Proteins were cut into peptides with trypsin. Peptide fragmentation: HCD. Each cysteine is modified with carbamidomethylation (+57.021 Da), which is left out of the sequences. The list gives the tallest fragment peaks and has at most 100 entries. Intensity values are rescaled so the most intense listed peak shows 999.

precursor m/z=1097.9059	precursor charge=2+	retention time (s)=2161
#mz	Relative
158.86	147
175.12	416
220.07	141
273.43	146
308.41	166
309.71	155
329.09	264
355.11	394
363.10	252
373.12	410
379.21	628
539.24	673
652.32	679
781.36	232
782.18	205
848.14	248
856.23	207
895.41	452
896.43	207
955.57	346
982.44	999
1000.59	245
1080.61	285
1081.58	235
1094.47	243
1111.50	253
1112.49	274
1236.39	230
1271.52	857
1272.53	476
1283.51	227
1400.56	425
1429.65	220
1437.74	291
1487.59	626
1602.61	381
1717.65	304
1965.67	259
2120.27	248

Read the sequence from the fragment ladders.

For the precursor at m/z 1097.9059 in charge state 2+, the neutral mass is 2193.797 Da.

Stepping through the y ions from the C-terminus, beginning from water plus a proton (19.018):
y1 175.12: +156.10 = R
y3 379.21: +204.09 = maybe F + G; order not shown
y4 539.24: +160.03 = C(+57.02)
y5 652.32: +113.08 = L/I
y6 781.36: +129.04 = E
y7 895.41: +114.05 = N
y8 982.44: +87.03 = S
y9 1111.50: +129.06 = E
y10 1271.52: +160.02 = C(+57.02)
y11 1400.56: +129.04 = E
y12 1487.59: +87.03 = S
y13 1602.61: +115.02 = D
y14 1717.65: +115.04 = D
Intact peptide (MH+) less the final y ion: 477.15 = residues not identified by this step

Putting the steps together: (477.15 Da)DDSECESNELC(204.09 Da)R. This is not a full sequence. I and L are not distinguished.

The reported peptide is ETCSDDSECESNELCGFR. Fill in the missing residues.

ETC[Carbamidomethyl]S accounts for the 477.15 gap (calc. 477.153).
GF accounts for the 204.09 gap (calc. 204.090).
Its calculated mass is 2193.789 Da, and the precursor gives 2193.797.

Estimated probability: 99%
Peak assignments:
- y1, 175.12
- int. CSD, 363.10
- b3-H2O, 373.12
- y3, 379.21
- y4, 539.24
- y5, 652.32
- y6, 781.36
- y7, 895.41
- y8, 982.44
- y9-NH3, 1094.47
- y9, 1111.50
- y10, 1271.52
- y11, 1400.56
- y12, 1487.59
- y13, 1602.61
- y14, 1717.65